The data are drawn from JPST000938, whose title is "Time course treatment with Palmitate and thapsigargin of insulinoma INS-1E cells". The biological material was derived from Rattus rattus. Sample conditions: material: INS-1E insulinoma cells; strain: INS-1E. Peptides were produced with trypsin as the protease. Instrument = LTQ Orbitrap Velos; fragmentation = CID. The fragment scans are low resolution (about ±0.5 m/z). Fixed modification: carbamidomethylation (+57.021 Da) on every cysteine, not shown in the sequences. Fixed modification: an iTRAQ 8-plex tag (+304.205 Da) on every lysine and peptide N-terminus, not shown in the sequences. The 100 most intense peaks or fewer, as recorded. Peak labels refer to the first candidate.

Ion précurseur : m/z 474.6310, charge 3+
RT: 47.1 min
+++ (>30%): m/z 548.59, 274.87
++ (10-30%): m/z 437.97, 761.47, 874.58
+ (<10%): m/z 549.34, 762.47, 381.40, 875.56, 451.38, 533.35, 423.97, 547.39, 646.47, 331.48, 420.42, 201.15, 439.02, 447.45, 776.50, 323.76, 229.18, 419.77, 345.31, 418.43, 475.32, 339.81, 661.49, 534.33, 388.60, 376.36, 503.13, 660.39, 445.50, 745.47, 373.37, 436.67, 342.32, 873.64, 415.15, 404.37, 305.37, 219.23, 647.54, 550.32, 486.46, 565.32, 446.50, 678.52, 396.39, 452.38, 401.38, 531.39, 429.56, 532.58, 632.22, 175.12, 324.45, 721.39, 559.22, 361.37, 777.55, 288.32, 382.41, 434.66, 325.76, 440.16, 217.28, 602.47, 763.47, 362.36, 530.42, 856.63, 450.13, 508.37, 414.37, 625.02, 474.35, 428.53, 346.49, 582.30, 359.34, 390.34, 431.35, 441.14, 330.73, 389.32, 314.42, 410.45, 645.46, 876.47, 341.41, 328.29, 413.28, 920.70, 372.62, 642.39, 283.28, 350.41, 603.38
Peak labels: 451.38: y1 +K, 548.59: y2 +P, 274.87: y2^2, 533.35: b2 +DI, 646.47: b3 +I, 761.47: b4 +D, 381.40: b4^2, 874.58: b5 +I, 437.97: b5^2, 452.38: y1 isotope, 534.33: b2 isotope, 647.54: b3 isotope, 762.47: b4 isotope, 875.56: b5 isotope
Top candidate: DIIDIPK (confident)
Explained intensity: 81%
Bonds covered: 5 of 6
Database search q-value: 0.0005
Observed mass: 1420.871 Da
Residues whose order the peaks leave open: D1-I2